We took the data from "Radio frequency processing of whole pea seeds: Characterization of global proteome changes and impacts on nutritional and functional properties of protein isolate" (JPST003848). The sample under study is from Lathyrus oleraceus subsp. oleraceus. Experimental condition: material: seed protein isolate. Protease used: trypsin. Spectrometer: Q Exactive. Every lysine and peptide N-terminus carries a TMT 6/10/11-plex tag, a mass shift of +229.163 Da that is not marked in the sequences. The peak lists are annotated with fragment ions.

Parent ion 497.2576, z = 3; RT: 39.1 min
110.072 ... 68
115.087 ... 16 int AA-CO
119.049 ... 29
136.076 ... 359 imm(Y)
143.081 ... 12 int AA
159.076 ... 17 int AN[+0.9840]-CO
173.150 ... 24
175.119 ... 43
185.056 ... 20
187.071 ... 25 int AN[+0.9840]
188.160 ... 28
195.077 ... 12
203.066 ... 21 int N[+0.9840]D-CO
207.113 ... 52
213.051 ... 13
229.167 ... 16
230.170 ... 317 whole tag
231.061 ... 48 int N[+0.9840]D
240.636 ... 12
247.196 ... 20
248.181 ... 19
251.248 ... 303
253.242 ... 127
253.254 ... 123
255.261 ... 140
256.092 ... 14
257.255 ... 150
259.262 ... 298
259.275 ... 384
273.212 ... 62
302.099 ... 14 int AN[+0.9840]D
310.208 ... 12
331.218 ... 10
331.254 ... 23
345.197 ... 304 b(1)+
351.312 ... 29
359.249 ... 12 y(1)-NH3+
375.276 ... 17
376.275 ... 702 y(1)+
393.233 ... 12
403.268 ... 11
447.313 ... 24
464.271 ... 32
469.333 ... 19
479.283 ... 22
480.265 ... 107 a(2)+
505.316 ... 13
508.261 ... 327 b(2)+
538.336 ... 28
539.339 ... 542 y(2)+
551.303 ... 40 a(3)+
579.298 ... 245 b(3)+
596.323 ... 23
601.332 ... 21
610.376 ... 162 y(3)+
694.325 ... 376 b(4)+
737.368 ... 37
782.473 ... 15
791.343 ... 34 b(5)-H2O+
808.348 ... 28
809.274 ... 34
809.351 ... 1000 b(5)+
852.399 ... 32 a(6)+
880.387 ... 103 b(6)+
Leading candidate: DYAN[+0.9840]DAAYK
ID confidence: high, 99%
Modifications: deamidation on N4 | Chemical formula: C61[13C]8H102N12[15N]2O22 | Intensity explained: 67% | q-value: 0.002 | Protein's organism: Pisum sativum | Order not fixed by the main ion series: none